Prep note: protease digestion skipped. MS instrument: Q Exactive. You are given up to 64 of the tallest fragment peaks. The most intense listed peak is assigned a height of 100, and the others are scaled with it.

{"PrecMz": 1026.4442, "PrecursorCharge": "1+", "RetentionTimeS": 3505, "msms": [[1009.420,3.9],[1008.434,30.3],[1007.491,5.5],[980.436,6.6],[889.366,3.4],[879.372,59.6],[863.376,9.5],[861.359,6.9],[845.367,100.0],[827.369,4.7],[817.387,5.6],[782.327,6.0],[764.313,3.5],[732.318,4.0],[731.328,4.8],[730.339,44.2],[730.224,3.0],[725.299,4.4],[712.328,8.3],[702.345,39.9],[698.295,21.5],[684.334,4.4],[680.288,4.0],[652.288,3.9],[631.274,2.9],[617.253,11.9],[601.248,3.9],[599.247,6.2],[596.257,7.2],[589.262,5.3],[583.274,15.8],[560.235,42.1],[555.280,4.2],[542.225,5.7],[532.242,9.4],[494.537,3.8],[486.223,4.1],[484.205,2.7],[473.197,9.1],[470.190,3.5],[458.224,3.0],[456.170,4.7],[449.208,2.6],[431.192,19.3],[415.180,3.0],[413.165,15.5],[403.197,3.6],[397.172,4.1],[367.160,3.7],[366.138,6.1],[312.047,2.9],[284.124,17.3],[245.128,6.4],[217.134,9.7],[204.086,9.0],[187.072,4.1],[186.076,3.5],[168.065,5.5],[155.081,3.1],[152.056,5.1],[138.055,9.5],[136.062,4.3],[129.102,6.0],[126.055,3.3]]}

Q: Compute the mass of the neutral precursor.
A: 1025.437 Da = 1 × (m/z − 1.00728).

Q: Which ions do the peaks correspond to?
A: y5 = 596.26, y6 +E = 725.30, y7 +G = 782.33, y8 +P = 879.37, b2 +FP = 245.13, b4 +GE = 431.19, b5 +E = 560.24, b6 +G = 617.25, b7 +L = 730.34, b8 +D = 845.37, y7-H2O = 764.31, y8-H2O = 861.36, b5-H2O = 542.23, b6-H2O = 599.25, b7-H2O = 712.33, a2 = 217.13, a4 = 403.20, a5 = 532.24, a6 = 589.26, a7 = 702.35, precursor-H2O = 1008.43, precursor-NH3 = 1009.42, internal-PG = 155.08, internal-GE = 187.07, internal-PGE = 284.12, internal-PGEE = 413.17, internal-EGLD = 415.18, internal-PGEEG = 470.19, internal-PGEEGL = 583.27

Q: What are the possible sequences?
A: FPGEEGLDY - very high

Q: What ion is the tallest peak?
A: Ion: b8. m/z: 845.367. Corresponds to the first 8 residues (FPGEEGLD), charge 1+.